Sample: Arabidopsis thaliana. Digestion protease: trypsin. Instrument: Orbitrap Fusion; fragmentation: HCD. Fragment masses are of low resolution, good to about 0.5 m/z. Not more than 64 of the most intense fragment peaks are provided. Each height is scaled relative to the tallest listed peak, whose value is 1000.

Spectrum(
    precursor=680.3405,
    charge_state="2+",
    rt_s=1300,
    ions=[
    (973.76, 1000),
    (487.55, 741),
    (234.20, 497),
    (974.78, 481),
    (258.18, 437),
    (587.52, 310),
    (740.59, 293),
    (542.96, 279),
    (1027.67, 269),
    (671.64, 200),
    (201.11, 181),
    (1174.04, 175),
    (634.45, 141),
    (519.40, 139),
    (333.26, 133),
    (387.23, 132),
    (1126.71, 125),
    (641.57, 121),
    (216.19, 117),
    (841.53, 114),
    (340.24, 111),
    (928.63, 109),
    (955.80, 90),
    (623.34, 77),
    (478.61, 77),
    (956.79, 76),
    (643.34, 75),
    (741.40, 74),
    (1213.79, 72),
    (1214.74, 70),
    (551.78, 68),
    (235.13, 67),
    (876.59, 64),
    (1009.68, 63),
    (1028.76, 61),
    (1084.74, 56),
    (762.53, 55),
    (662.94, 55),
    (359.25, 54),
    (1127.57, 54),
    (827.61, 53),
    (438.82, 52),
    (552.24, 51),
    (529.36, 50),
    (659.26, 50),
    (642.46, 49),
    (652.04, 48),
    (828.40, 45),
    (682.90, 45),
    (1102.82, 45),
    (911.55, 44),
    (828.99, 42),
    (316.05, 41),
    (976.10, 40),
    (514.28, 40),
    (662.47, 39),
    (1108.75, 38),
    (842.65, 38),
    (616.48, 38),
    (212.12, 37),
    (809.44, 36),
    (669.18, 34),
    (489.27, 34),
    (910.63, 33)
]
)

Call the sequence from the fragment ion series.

The 2+ precursor ion, m/z 680.3405, has neutral mass 1358.666 Da.

Start at 19.018 (water plus a proton) and follow the y series from the C-terminus:
y2 234.20: +215.18 = a gap that fits K/Q + S, or N + T (order open)
y3 333.26: +99.06 = V
y ion 519.40: +186.14 = a gap that fits W, or A + D, or E + G, or S + V (order open)
y ion 634.45: +115.05 = D
y ion 762.53: +128.08 = K/Q
y ion 876.59: +114.06 = N
y ion 973.76: +97.17 = P
y ion 1102.82: +129.06 = E
Taking the last y ion from MH+ leaves 256.85 = a gap that fits A + W, or E + K/Q, or R + T (order open)

Reading the b ions from the N-terminus, with a proton (1.007) as the start:
b ion 258.18: +257.17 = a gap that fits A + W, or E + K/Q, or R + T (order open)
b ion 387.23: +129.05 = E
b ion 841.53: +454.30 = an unresolved gap
b ion 928.63: +87.10 = S
b ion 1027.67: +99.04 = V
b ion 1126.71: +99.04 = V
b ion 1213.79: +87.08 = S
Last b -> MH+ - H2O (whole peptide): 127.87 = K/Q

The steps fix {257.17}EPN(K/Q)DSVVS(K/Q), where a mass stands for residues that they leave open.

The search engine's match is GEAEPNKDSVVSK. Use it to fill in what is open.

GEA accounts for the 257.17 gap (calc. 257.101).
Its calculated mass is 1358.668 Da, and the precursor gives 1358.666.

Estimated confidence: 99%
Fragment assignments:
234.20,y2
333.26,y3
519.40,y5
634.45,y6
762.53,y7
876.59,y8
973.76,y9
487.55,y9^2
1102.82,y10
587.52,y11^2
652.04,y12^2
258.18,b3
387.23,b4
841.53,b8
928.63,b9
1027.67,b10
1126.71,b11
1213.79,b12
216.19,y2-18
616.48,y6-18
1084.74,y10-18
542.96,y10-18^2
910.63,b9-18
911.55,b9-17
1009.68,b10-18
1108.75,b11-18
359.25,a4
671.64,p-18^2
842.65,b8+i
974.78,y9+i
1028.76,b10+i
1127.57,b11+i